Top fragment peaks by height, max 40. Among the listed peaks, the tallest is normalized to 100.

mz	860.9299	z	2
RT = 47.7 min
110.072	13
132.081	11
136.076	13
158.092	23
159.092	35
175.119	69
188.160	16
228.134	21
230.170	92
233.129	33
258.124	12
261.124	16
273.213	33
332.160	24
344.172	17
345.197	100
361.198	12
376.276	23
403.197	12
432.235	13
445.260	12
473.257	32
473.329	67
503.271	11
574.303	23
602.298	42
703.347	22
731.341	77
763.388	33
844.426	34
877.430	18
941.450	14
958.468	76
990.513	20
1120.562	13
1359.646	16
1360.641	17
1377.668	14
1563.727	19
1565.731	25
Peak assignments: 345.197 [b(1)] | 230.170 [intact tag] | 731.341 [b(4)] | 958.468 [b(6)] | 175.119 [y(1)] | 602.298 [b(3)] | 159.092 [imm W] | 844.426 [b(5)] | 763.388 [y(6)] | 233.129 [internal PY-CO] | 473.257 [b(2)] | 332.160 [internal PYA] | 574.303 [a(3)] | 158.092 [y(1)-NH3] | 703.347 [a(4)] | 228.134 [internal LN] | 990.513 [y(8)] | 877.430 [y(7)] | 344.172 [y(2)-NH3] | 261.124 [internal PY] | 941.450 [b(6)-NH3] | 136.076 [imm Y] | 432.235 [y(3)] | 403.197 [internal PYAA] | 361.198 [y(2)] | 258.124 [internal AW] | 445.260 [a(2)] | 503.271 [y(4)]
Suggested sequence: [TMT6plex]-DQEELNPYAAWR
Estimated confidence: very strong
Modified residues: a TMT 6/10/11-plex tag on the N-terminus
Precursor error: +1.9 ppm
Backbone bonds with an ion: 10 of 11
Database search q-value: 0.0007

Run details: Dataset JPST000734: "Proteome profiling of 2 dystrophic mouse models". The sample comes from Mus musculus. Recorded for this sample: strain: C57BL/6 background; material: tibialis anterior muscle; health: mixed: healthy and Duchenne muscular dystrophy models; time: 16 weeks of age; multiplexed genotypes: wild type, mdx, mdx52 (3 mice each); fraction: IEF fraction 20. enzyme=trypsin. Recorded with HCD fragmentation (instrument: Q Exactive).